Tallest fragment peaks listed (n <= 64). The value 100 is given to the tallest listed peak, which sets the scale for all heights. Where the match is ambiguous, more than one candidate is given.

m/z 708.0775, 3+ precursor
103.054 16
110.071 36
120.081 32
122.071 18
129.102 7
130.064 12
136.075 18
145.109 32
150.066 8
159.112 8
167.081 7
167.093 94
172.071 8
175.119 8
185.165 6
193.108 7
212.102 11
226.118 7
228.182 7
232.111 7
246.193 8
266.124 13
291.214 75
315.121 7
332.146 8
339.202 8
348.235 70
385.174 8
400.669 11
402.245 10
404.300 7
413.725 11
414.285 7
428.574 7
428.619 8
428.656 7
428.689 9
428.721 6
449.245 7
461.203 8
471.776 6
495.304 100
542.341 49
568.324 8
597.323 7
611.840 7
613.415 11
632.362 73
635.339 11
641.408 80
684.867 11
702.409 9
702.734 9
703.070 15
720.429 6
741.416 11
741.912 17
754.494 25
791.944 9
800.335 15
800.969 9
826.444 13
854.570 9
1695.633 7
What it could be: {"[+144.1021]-LLGNVLVC[+57.0215]VLAH[+57.0215]HFGK[+144.1021]": "probable"}
Formula: C92[13C]6H160N26[15N]2O22S; Monoisotopic mass: 2121.2125 Da; Precursor error: -0.8 ppm; Matched intensity: 60%; Backbone bonds with an ion: 10 of 15; Protein match: Hemoglobin subunit beta (HBB, P68871); Taxon: Homo sapiens; Measured neutral mass: 2121.211 Da; Order not fixed by the main ion series: L1-N4, C8-L10
Labelled peaks: Imm-H = 110.071, Imm-F = 120.081, tag ion = 145.109, int(GN) = 172.071, int(AH[+57.0215]) = 266.124, y_1+ = 291.214, int(H[+57.0215]H) = 332.146, y_2+ = 348.235, y_5++ = 413.725, y_6++ = 449.245, y_3+ = 495.304, b_4+ = 542.341, a_5+ = 613.415, y_4+ = 632.362, y_9++ = 635.339, b_5+ = 641.408, y_10++ = 684.867, y_11++ = 741.416, y_11++ isotope = 741.912, b_6+ = 754.494, y_5+ = 826.444

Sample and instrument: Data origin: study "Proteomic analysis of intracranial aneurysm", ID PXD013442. Sample origin: Homo sapiens. Peptides were produced with trypsin as the protease. The fragmentation method was HCD, and the measurements were made on LTQ Orbitrap.